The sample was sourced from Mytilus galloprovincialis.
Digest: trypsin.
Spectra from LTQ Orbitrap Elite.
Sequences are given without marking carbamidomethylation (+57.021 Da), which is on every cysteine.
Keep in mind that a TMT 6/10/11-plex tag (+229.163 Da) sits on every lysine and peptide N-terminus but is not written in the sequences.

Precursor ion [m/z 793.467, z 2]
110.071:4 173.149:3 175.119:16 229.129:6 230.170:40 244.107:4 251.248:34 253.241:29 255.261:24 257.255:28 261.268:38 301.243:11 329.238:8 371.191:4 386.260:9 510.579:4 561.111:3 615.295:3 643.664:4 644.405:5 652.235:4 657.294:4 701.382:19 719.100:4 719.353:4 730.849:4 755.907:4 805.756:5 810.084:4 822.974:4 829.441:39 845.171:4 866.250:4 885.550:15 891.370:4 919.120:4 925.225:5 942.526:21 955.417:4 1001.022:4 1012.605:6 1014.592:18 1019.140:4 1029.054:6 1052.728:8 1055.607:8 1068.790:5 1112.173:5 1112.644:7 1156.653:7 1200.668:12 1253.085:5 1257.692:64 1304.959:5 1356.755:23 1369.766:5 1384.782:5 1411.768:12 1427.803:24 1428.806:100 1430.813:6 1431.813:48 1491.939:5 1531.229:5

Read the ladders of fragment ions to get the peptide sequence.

The precursor has m/z 793.467 and charge 2+, which gives a neutral mass of 1584.919 Da.

y-ion series, C-terminus onward, starting at 19.018 (water plus a proton):
y1 175.119: +156.101 = R
y 644.405: +469.286 = a gap, not read here
y 885.550: +241.145 = maybe L/I + Q; order not shown
y 1014.592: +129.042 = E
y 1200.668: +186.076 = W
y 1257.692: +57.024 = G
Last y ion to MH+: 328.23 = V with the terminal +229.16

b ladder from the N-terminus, baseline proton = 1.007:
b1 329.238: +328.231 = V with the terminal +229.16
b2 386.260: +57.022 = G
b4 701.382: +315.122 = maybe E + W; order not shown
b5 829.441: +128.059 = Q
b6 942.526: +113.085 = L/I
b7 1055.607: +113.081 = L/I
b8 1156.653: +101.046 = T

Between the cleavages of b 1156.653 and y 175.119, by the precursor mass: 255.16 = maybe R + V; order not shown

What the steps support is VGWEQLLT(255.16 Da)R; they leave the rest open. L stands for leucine or isoleucine, which have the same mass.

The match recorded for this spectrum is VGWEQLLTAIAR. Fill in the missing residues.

Gap 255.16 -> AIA (255.158)
The whole peptide comes to 1584.919 Da, against 1584.919 measured.

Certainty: secure
Fragment annotation: y1 at 175.12 | y2-NH3 at 229.13 | intact tag at 230.17 | a1 at 301.24 | b1 at 329.24 | int. EQL at 371.19 | b2 at 386.26 | y6 at 644.41 | b4 at 701.38 | b5 at 829.44 | y8 at 885.55 | b6 at 942.53 | y9 at 1014.59 | b7 at 1055.61 | b8 at 1156.65 | y10 at 1200.67 | y11 at 1257.69